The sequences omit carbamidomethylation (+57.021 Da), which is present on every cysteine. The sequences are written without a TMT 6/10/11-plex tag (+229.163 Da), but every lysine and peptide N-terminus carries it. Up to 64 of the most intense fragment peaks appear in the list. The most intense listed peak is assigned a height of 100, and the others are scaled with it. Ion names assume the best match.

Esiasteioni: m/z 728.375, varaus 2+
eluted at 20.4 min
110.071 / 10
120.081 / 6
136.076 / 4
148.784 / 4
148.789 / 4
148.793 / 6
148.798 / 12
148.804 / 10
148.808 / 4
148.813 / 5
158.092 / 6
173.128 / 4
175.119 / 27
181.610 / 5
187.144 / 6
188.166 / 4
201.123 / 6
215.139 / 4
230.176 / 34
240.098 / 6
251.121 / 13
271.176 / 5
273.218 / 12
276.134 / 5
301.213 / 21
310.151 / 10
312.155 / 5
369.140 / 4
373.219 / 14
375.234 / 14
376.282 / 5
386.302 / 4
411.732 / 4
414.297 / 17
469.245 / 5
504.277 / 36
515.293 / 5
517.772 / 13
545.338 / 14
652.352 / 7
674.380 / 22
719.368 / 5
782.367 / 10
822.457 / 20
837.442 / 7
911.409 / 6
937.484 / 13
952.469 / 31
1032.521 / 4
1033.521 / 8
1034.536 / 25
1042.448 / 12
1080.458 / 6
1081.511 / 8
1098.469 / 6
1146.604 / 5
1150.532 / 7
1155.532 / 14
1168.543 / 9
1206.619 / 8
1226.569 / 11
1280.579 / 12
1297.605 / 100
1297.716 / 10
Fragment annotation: 175.119 (y1), 375.234 (y3), 504.277 (y4), 310.151 (y5++), 782.367 (y6), 911.409 (y7), 1042.448 (y8), 1155.532 (y9), 301.213 (b1), 414.297 (b2), 545.338 (b3), 674.380 (b4), 837.442 (b5), 952.469 (b6), 1081.511 (b7), 1168.543 (b8), 158.092 (y1-NH3), 271.176 (y2-NH3), 1150.532 (b8-H2O), 386.302 (a2), 719.368 (precursor-H2O++), 136.076 (imm. Y)
Sequence: ALMEYDESLR, 99%
Theoretical neutral mass: 1454.7278 Da | Matched intensity: 39% | Bonds covered: 9 of 9 | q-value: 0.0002 | Protein match: Small ribosomal subunit protein uS9 (rpsI, P0A7X5) | Species: Escherichia coli | Neutral mass: 1454.735 Da

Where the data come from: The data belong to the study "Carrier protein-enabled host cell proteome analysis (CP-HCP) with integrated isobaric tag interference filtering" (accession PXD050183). The sample is from Escherichia coli. Protease for the digest: trypsin. Setup: Orbitrap Fusion, HCD.